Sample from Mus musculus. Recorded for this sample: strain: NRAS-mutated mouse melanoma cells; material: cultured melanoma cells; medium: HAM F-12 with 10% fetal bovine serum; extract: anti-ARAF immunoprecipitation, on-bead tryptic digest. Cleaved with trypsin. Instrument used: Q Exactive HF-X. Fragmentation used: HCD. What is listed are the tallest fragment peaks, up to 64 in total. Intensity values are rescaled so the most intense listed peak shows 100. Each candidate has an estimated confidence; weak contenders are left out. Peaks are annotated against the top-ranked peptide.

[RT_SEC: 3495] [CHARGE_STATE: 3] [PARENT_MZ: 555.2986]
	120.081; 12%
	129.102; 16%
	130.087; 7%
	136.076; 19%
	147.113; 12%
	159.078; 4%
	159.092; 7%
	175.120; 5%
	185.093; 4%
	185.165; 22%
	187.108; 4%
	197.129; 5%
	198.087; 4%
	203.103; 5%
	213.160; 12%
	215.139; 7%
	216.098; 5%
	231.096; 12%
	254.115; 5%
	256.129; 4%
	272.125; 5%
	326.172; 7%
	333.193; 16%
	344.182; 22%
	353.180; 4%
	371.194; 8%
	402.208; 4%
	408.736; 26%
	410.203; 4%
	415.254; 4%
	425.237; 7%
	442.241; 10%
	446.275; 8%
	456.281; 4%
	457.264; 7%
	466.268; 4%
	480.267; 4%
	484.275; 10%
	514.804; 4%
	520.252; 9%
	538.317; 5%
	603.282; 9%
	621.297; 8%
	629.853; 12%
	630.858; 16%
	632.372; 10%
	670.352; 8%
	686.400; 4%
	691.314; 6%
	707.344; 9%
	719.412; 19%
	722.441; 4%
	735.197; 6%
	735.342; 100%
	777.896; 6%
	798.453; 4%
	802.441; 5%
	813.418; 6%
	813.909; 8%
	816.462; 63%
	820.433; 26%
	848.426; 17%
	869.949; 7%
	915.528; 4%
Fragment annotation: y(1)-H2O+ (129.102), y(1)-NH3+ (130.087), imm. Y (136.076), y(1)+ (147.113), imm. W (159.092), int PS (185.093), int VL-CO (185.165), int SV (187.108), int TN-H2O (198.087), int VL (213.160), int TN (216.098), int PSS-H2O (254.115), int PSS (272.125), y(2)+ (333.193), int PSSV (371.194), y(7)++ (408.736), y(3)+ (446.275), int PSSVL (484.275), b(4)+ (520.252), b(5)-H2O+ (603.282), b(5)+ (621.297), y(5)+ (632.372), int PSSVLW (670.352), a(6)+ (707.344), y(6)+ (719.412), b(6)+ (735.342), y(7)-H2O+ (798.453), y(7)+ (816.462), a(7)+ (820.433), b(7)+ (848.426)
Putative IDs:
* AREYTNLPSSVLWK [99%]
Formula: C76H118N20O22 | Mass error: +0.6 ppm | Bonds covered: 9 of 13 | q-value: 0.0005 | Order taken from the database: A1-Y4, S10-V11